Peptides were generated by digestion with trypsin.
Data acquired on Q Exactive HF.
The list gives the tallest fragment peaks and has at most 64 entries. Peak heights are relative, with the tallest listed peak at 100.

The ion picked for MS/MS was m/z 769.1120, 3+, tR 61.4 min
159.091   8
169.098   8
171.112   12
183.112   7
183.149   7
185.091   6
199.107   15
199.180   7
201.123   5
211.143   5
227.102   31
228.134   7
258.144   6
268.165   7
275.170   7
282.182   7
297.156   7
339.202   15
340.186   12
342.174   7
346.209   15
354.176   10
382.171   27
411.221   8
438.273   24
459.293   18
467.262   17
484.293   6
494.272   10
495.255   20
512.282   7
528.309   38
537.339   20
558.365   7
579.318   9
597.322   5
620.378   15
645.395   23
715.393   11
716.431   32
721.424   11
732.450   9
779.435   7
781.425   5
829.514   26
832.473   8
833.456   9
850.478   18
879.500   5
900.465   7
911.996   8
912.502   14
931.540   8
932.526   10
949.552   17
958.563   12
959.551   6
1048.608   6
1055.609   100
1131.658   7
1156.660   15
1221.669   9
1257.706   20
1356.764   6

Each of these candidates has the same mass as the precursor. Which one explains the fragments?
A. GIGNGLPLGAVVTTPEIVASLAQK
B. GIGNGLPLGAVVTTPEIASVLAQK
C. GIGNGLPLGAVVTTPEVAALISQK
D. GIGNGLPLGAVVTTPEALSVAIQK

Choice B (GIGNGLPLGAVVTTPEIASVLAQK). Number of matched b and y ions: 19 for A, 21 for B, 16 for C and 19 for D.

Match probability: 99%
Identified fragments: {"171.112": "b2", "183.112": "int VT-H2O", "183.149": "int LP-CO", "199.107": "int TP", "201.123": "int VT", "211.143": "int LP", "227.102": "int PE", "228.134": "b3", "258.144": "y2-NH3", "268.165": "int GLP", "275.170": "y2", "339.202": "int PLGA", "340.186": "int PEI", "342.174": "b4", "346.209": "y3", "382.171": "b5-NH3", "411.221": "int PEIA", "438.273": "int PLGAV", "459.293": "y4", "494.272": "b6-H2O", "495.255": "b6-NH3", "512.282": "b6", "528.309": "y10 2+", "537.339": "int PLGAVV", "558.365": "y5", "597.322": "int PEIASV", "645.395": "y6", "716.431": "y7", "779.435": "b9", "829.514": "y8", "832.473": "b10-H2O", "833.456": "b10-NH3", "850.478": "b10", "931.540": "b11-H2O", "932.526": "b11-NH3", "949.552": "b11", "958.563": "y9", "1048.608": "b12", "1055.609": "y10", "1131.658": "b13-H2O", "1156.660": "y11", "1257.706": "y12", "1356.764": "y13"}